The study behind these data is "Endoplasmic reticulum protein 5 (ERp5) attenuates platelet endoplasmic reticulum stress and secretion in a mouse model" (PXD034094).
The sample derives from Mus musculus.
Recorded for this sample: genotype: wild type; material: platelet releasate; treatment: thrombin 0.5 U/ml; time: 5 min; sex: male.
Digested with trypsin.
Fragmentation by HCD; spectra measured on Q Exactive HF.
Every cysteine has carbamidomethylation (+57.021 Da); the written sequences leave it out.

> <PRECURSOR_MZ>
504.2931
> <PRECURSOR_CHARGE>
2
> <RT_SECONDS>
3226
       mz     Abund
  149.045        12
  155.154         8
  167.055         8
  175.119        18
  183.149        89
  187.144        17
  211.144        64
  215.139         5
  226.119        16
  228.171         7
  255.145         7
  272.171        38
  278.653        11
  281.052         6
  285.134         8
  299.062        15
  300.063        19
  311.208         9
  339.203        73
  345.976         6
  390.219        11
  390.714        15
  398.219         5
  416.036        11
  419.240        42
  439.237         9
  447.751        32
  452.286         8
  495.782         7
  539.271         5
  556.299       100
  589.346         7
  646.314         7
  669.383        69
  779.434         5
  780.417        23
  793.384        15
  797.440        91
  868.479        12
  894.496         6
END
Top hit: (+26.02)-LAQIHFPR, probability 75%; or something unlisted, probability 25%
What each peak is:
ion	m/z
y1	175.119
a2	183.149
b2	211.144
y2-NH3	255.145
y2	272.171
y4++	278.653
int(HF)	285.134
a3	311.208
b3	339.203
y6-NH3++	390.714
int(IHF)	398.219
y3	419.240
b4	452.286
parent-NH3++	495.782
y4-NH3	539.271
y4	556.299
b5	589.346
y5	669.383
y6-NH3	780.417
y6	797.440
y7	868.479